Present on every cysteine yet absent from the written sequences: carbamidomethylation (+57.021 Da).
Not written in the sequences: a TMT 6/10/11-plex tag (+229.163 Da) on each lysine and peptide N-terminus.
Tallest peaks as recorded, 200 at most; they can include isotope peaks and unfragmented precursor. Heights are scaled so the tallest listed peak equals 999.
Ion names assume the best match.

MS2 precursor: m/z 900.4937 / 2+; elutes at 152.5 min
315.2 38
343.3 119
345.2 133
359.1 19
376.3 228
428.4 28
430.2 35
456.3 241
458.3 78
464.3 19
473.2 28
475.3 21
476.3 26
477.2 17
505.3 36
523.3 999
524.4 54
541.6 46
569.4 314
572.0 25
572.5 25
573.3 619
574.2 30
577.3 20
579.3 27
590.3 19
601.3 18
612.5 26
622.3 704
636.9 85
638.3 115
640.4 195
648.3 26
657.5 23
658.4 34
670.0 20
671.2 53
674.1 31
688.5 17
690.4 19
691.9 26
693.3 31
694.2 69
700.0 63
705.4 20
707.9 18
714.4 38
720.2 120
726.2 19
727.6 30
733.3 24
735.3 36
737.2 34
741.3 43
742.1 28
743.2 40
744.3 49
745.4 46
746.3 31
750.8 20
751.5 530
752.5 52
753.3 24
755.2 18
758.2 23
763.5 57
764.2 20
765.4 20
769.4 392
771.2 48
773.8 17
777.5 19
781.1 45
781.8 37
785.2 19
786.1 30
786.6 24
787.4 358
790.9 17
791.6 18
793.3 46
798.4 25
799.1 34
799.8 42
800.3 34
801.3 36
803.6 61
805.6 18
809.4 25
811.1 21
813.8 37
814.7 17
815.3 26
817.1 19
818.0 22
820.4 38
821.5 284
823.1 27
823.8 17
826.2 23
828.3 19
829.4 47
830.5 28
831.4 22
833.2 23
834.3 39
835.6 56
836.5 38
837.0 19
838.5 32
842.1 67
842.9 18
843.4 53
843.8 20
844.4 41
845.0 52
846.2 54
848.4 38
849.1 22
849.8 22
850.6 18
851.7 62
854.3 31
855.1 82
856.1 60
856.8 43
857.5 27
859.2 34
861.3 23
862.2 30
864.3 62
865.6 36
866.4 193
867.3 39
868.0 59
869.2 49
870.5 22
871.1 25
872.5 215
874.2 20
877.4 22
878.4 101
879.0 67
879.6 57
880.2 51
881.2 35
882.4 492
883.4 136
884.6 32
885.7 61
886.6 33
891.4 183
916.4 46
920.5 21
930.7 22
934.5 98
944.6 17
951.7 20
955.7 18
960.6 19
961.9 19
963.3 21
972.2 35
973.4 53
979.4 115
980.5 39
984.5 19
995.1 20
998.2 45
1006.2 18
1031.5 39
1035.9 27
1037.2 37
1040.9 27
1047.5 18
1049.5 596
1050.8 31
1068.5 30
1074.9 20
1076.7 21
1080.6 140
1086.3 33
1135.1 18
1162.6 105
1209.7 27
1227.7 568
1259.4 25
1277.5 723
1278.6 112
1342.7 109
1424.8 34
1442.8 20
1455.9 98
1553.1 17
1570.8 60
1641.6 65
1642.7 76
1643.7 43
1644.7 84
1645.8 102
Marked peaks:
  523.3 y2
  1277.5 b9
  573.3 b3
  1049.5 b7
  1227.7 y8
  751.5 y4
  821.5 b5
  376.3 y1
  866.4 y5
  891.4 p-H2O^2
  1080.6 y7
  345.2 b1
  720.2 b4
  638.3 y3
  979.4 y6
  1278.6 b9 M+1
  1342.7 y9
  1162.6 b8
  934.5 b6
  1455.9 y10
  458.3 b2
  524.4 y2 M+1
  752.5 y4 M+1
  916.4 b6-H2O
  867.3 y5 M+1
  980.5 y6 M+1
  1031.5 b7-H2O
  848.4 y5-H2O
  505.3 y2-H2O
  430.2 a2
  1424.8 b10
  574.2 b3 M+1
  1209.7 y8-H2O
Peptide: DLDFTIDLDFK (99%)
Backbone bonds with an ion: 10 of 10
Taxon: Mus musculus
Precursor neutral mass: 1798.973 Da
Residues the ladder does not order: none

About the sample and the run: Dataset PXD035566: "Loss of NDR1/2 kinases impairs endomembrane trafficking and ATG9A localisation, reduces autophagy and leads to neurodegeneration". The material is from Mus musculus. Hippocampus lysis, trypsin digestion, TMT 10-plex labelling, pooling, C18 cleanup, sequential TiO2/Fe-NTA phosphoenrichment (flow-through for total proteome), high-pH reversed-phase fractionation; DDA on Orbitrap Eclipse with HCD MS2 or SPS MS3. The sample: strain: C57BL/6J background; material: hippocampus; time: postnatal day 20; extract: total proteome (phospho-enrichment flow-through), high-pH reversed-phase fraction; tmt mix: 5 control and 5 Ndr1/2 double knockout hippocampi; fraction: high-pH fraction 4. Cleavage enzyme: trypsin. MS2 spectra: CID, acquired on Orbitrap Eclipse. Fragment m/z values are accurate only to about 0.5.